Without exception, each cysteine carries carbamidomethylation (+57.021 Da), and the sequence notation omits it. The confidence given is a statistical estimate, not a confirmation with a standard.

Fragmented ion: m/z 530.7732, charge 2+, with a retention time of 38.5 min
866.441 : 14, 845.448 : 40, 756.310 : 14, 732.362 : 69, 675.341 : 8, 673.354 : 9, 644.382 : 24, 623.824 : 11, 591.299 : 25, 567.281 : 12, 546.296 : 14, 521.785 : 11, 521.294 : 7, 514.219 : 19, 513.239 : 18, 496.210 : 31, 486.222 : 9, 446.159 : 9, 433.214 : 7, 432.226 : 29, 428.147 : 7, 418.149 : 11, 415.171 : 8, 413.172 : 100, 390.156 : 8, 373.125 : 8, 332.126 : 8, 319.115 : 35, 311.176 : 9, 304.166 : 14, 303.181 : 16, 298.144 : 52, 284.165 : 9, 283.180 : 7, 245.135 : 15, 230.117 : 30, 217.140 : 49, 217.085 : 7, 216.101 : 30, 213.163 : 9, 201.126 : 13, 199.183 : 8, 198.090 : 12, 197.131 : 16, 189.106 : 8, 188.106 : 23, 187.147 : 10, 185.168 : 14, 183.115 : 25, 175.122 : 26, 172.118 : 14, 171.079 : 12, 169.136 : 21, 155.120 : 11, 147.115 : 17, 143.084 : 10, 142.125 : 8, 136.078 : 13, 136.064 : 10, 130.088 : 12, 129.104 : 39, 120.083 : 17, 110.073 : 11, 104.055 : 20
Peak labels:
ion	m/z
y1	175.122
a2	188.106
b2-H2O	198.090
b2	216.101
y2	304.166
b3-H2O	311.176
y3	433.214
y4	546.296
y5	675.341
y6	732.362
y7	845.448
First choice: NTLGELEER (0.99)
PTMs: none
Elemental formula: C43H73N13O18
Theoretical neutral mass: 1059.5197 Da
Error: +11.5 ppm
Explained intensity: 21%
Protein match: Small ribosomal subunit protein uS5 (rpsE, A0A1D2L5F4)
Protein's organism: Brochothrix thermosphacta
Specificity: one end was not made by the enzyme
Residues the ladder does not order: N1-T2

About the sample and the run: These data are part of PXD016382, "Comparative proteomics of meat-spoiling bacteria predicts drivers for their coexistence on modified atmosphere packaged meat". Sample details: material: bacterial cells; medium: meat simulation medium; time: exponential growth phase. Protease: trypsin. How were the spectra acquired? On Q Exactive HF-X, using HCD.